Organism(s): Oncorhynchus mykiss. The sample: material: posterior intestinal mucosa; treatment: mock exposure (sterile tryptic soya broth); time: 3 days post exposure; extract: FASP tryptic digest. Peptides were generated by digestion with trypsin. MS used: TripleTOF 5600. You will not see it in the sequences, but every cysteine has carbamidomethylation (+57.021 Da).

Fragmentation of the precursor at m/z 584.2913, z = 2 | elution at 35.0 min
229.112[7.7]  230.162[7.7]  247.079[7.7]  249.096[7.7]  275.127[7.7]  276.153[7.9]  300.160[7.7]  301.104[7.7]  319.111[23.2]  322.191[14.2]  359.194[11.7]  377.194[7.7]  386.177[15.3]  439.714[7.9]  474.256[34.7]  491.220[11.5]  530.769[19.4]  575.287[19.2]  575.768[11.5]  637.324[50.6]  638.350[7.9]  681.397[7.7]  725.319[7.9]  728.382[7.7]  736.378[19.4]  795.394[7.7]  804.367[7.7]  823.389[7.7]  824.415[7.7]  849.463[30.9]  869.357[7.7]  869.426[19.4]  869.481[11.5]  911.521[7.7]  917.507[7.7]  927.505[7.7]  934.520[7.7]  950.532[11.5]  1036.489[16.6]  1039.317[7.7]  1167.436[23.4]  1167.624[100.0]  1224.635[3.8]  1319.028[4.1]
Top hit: CGTIVYPTEK (99%)
Formula: C51H82N12O17S | Precursor mass error: +3.3 ppm | Share of listed intensity explained: 35% | Precursor neutral mass: 1166.568 Da | Order not shown by the fragments: C1-G2, P7-T8, E9-K10
Ion assignments: 276.153 [y2]; 319.111 [b3]; 359.194 [y3-H2O]; 474.256 [y4]; 575.287 [prec-H2O++]; 575.768 [prec-NH3++]; 637.324 [y5]; 736.378 [y6]; 849.463 [y7]; 950.532 [y8]